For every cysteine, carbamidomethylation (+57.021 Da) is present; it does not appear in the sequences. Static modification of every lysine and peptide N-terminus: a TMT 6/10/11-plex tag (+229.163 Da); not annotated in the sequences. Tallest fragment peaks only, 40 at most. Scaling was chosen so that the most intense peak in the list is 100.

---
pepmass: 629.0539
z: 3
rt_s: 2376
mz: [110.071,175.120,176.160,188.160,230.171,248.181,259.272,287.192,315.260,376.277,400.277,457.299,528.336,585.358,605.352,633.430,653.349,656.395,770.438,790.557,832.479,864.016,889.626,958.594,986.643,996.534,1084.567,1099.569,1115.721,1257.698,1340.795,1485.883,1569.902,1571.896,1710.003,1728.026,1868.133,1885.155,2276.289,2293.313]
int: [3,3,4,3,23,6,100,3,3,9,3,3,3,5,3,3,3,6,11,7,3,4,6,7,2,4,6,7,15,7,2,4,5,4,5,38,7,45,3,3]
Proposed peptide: GLGAGANPEVGKK
ID confidence: confident
Other contenders: none
Mods: only the fixed ones
Theoretical neutral mass: 1884.1401 Da
Precursor error: -0.1 ppm
Cleavages seen: 10 of 12
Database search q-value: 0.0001
Protein: Cell division protein FtsZ (ftsZ, P17865)
Protein's organism: Bacillus subtilis
Measured neutral mass: 1884.140 Da
Labelled peaks: 376.28 = y1 +K | 790.56 = y3 +GK | 889.63 = y4 +V | 1115.72 = y6 +PE | 1485.88 = y11 | 287.19 = b1 +G | 400.28 = b2 +L | 457.30 = b3 +G | 528.34 = b4 +A | 585.36 = b5 +G | 656.40 = b6 +A | 770.44 = b7 +N | 996.53 = b9 +PE | 1340.80 = y9-NH3 | 1885.16 = precursor | 230.17 = whole tag

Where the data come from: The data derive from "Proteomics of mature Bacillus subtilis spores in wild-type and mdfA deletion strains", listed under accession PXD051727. Organism(s): Bacillus subtilis PY79. Experimental condition: strain: PY79; material: mature spores; extract: high pH reversed-phase peptide fraction; fraction: 5. Digest: trypsin. MS used: Orbitrap Fusion.